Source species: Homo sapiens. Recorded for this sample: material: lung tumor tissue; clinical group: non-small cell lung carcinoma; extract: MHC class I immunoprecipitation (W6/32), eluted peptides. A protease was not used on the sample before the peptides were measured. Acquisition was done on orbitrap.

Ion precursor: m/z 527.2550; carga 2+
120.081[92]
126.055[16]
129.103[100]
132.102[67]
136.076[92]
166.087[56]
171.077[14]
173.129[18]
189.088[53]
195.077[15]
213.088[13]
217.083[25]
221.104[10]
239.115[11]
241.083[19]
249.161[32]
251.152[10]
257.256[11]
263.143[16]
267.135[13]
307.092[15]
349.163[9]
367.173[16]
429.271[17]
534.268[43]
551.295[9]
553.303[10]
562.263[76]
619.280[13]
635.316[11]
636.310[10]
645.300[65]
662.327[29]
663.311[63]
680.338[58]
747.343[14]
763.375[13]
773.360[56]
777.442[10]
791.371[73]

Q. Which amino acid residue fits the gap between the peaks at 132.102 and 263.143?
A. The peaks are 131.041 apart, matching methionine (M) with residue mass 131.040.

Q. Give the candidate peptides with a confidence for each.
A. (-17.03)-QEALHTQML (99%)

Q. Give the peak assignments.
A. {"132.10": "y1 +L", "263.14": "y2 +M", "241.08": "b2 +(-17.03)-QE", "562.26": "b5 +ALH", "663.31": "b6 +T", "791.37": "b7 +Q", "645.30": "b6-H2O", "773.36": "b7-H2O", "213.09": "a2", "534.27": "a5", "635.32": "a6", "763.38": "a7", "349.16": "internal HTQ-H2O", "367.17": "internal HTQ"}

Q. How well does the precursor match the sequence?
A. The error is -0.6 ppm, given a calculated m/z of 527.2553.

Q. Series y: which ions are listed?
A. y1 and y2.